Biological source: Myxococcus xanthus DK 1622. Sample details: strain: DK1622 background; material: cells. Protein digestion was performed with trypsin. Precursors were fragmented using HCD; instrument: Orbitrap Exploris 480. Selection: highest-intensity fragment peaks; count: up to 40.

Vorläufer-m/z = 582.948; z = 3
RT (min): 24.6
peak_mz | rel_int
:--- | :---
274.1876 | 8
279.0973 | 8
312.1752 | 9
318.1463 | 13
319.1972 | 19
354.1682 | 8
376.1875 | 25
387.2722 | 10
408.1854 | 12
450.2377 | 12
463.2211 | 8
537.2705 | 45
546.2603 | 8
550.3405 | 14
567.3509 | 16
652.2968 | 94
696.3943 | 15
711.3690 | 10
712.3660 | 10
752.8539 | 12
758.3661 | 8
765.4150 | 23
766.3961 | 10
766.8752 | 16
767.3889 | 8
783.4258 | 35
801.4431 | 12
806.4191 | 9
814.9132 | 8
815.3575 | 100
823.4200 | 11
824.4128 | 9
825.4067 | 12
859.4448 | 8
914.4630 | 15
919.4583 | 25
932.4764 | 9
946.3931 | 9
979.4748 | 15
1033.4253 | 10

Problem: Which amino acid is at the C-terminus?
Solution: Lysine, i.e. K.

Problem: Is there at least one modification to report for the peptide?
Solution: None to report.

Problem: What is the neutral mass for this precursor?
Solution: The calculation (m/z − 1.00728) × 3 returns 1745.822 Da.

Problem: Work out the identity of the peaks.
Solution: 319.1972 y3 +TAK | 450.2377 y4 +M | 537.2705 y5 +S | 652.2968 y6 +D | 815.3575 y7 +Y | 408.1854 y7++ | 946.3931 y8 +M | 1033.4253 y9 +S | 752.8539 y13++ | 801.4431 b7 | 932.4764 b8 +M | 567.3509 b5-H2O | 696.3943 b6-H2O | 783.4258 b7-H2O | 914.4630 b8-H2O | 279.0973 internal YD

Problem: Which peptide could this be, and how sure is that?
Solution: ELTKIESMYDSMTAK (0.99)

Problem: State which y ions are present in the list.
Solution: y3, y4, y5, y6, y7, y8, y9 and y13.

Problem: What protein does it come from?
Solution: Signal recognition particle protein (ffh, Q1D2W0), residues 378 to 392.